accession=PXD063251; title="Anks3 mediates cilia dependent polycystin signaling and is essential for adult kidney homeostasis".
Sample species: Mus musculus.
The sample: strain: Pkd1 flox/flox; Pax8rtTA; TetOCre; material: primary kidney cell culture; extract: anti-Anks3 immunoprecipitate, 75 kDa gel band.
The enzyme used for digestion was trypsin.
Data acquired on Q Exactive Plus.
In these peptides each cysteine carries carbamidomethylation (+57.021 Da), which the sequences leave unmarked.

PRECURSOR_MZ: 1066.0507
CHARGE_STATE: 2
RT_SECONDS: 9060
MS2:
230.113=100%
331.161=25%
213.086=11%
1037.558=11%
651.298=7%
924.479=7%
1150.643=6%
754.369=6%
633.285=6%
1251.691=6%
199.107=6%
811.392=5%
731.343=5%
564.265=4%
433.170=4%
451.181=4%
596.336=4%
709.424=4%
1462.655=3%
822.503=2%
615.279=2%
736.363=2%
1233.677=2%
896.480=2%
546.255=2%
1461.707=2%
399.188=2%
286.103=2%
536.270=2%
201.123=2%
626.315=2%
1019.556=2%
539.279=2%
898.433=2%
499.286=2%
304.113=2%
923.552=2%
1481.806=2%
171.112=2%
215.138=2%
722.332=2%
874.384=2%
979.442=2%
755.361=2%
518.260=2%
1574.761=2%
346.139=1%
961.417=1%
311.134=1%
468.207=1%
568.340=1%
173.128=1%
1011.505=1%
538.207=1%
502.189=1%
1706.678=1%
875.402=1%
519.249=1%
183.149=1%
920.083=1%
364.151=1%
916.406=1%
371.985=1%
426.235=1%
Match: FTDSLSPGSSPLSQGLLLTPN [90%]
Modified residues: none
Formula: C94H151N23O33
Matched intensity: 68%
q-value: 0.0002
From protein: WD repeat and coiled-coil-containing protein (Wdcp, Q6NV72)
Residues: 455-475
Neutral mass: 2130.087 Da
Order not shown by the fragments: F1-D3, P7-S10, P11-L16, P20-N21
Matched peaks: 230.11 (y2); 331.16 (y3); 364.15 (b3); 451.18 (b4); 564.27 (b5); 651.30 (b6); 979.44 (b10); 1574.76 (b16); 213.09 (y2-NH3); 426.24 (y4-H2O); 709.42 (y7-H2O); 346.14 (b3-H2O); 433.17 (b4-H2O); 546.26 (b5-H2O); 633.29 (b6-H2O); 874.38 (b9-H2O); 961.42 (b10-H2O); 536.27 (a5); 171.11 (internal GL); 173.13 (internal SL-CO); 199.11 (internal TP); 201.12 (internal SL); 215.14 (internal LT); 286.10 (internal TDS-H2O); 304.11 (internal TDS); 539.28 (internal PGSSPL); 596.34 (internal PLSQGL)